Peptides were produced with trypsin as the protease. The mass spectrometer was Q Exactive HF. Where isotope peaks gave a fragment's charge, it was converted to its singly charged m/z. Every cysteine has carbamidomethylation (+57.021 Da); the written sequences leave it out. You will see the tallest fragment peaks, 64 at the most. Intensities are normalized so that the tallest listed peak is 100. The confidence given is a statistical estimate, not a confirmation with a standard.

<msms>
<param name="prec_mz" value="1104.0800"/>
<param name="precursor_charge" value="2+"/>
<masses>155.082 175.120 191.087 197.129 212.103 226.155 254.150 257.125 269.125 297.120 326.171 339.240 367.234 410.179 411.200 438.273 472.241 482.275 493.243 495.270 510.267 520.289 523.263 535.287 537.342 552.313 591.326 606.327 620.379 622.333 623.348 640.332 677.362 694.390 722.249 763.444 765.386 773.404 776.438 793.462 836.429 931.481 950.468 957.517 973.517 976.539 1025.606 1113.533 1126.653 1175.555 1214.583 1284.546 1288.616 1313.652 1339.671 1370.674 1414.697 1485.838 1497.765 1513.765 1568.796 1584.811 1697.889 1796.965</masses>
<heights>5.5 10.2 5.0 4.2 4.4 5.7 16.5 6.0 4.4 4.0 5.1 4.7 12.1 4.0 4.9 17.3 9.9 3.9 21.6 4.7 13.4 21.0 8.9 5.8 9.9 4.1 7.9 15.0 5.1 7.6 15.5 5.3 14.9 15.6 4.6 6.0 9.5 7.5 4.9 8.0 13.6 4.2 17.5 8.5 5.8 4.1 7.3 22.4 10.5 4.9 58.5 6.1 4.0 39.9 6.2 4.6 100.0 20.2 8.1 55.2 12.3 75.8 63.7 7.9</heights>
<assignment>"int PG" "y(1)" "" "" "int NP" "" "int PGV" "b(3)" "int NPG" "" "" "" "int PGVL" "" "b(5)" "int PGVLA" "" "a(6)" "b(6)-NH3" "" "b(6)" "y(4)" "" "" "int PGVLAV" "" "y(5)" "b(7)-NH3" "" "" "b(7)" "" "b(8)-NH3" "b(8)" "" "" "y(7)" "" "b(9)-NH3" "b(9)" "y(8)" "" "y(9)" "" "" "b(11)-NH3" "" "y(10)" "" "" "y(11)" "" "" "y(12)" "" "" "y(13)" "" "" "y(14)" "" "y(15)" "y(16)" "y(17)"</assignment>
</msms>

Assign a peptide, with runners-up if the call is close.
AANPGVLAVTVTYNASSAPTFR (almost certain)

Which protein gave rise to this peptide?
Extracellular small neutral protease (snpA1, A0ABY3YSY9), residues 74 to 95.